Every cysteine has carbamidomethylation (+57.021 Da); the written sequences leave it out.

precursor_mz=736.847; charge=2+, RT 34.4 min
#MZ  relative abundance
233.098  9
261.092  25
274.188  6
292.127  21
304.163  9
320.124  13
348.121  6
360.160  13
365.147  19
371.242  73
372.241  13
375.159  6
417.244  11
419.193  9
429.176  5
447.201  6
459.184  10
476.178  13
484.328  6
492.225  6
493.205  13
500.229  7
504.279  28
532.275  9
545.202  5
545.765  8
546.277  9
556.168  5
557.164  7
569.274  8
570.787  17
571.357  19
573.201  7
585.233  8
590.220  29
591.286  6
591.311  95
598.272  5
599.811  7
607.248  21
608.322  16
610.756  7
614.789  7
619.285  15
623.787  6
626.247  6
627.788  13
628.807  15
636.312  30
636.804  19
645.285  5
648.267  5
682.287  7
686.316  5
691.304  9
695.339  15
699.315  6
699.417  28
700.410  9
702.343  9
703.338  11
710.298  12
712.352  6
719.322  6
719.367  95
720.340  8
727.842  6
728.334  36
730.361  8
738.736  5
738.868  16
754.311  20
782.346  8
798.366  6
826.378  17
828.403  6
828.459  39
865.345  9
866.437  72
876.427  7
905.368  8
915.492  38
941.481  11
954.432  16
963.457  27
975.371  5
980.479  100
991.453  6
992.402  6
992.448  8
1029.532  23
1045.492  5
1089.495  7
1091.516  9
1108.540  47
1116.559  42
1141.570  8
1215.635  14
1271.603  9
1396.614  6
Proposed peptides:
#1 SNYQNFQSSLER 99%
Monoisotopic mass: 1471.6692 Da
Backbone bonds with an ion: 9 of 11
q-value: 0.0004
Source protein: Acetyl-CoA carboxylase (EDS130_LOCUS11305, A0A813NZW9)
Assigned peaks:
292.127  internal YQ
304.163  y2
348.121  b3-NH3
365.147  b3
417.244  y3
476.178  b4-NH3
493.205  b4
504.279  y4
545.765  y9-H2O++
590.220  b5-NH3
591.311  y5
607.248  b5
627.788  y10-NH3++
636.312  y10++
702.343  y6-NH3
719.367  y6
727.842  prec-H2O++
728.334  prec-NH3++
754.311  b6
865.345  b7-NH3
866.437  y7
963.457  y8-NH3
980.479  y8
1091.516  y9-NH3
1108.540  y9
1271.603  y10
Probable co-eluting peptide: EECTQMYLDER (2+, m/z 737.30): y4 532.275, y5 695.339, y6 826.378, y7 954.432

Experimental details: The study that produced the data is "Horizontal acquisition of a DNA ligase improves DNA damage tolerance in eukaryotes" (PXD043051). The specimen is from Adineta vaga. Sample conditions: material: whole animal soluble protein extract. Proteolysis: trypsin. The measurements were made on timsTOF Pro.